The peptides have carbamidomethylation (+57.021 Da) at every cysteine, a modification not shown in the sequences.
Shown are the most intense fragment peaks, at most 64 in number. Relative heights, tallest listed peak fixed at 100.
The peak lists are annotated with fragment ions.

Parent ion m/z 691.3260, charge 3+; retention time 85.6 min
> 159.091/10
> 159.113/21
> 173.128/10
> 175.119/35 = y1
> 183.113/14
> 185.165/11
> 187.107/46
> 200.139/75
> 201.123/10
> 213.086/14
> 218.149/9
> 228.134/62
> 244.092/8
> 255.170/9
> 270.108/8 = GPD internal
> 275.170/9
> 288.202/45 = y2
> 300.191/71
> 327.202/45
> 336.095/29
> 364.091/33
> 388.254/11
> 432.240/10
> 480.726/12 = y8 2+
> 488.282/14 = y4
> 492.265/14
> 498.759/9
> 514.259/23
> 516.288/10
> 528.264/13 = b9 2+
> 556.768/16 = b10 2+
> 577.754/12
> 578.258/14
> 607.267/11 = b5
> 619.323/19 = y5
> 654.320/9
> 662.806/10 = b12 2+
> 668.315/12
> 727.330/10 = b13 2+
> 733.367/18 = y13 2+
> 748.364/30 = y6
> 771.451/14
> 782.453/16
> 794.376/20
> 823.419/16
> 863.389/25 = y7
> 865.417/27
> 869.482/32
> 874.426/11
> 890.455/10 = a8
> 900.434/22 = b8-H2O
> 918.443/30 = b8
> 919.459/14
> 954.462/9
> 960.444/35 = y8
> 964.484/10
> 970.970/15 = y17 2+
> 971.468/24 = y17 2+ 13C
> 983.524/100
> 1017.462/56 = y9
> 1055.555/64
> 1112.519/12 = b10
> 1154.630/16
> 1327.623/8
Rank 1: MGFDRPLTHGPDEMAELR - 99%
Chemical formula: C88H138N26O28S2 | Calculated monoisotopic mass: 2070.9615 Da | Mass error: -2.6 ppm | Matched intensity: 33% | Bond coverage: 11 of 17 | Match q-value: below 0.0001 | Protein match: Phosphomannomutase/phosphoglucomutase (algC, Q5LUV6) | Protein positions: 132-149 | Organism: Ruegeria pomeroyi | Order taken from the database: G2-R5, P6-T8, A15-E16
Likely interfering peptide: SVLVPDAAIAAAQR (2+, m/z 691.39): 187.107 [b2] | 300.191 [b3] | 516.288 [y5] | 771.451 [y8] | 983.524 [y10]

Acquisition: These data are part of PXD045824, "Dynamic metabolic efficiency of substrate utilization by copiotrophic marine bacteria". Species in the dataset: Alteromonas macleodii and Ruegeria pomeroyi DSS-3. Proteins were proteolysed with trypsin. The instrument used was Orbitrap Fusion.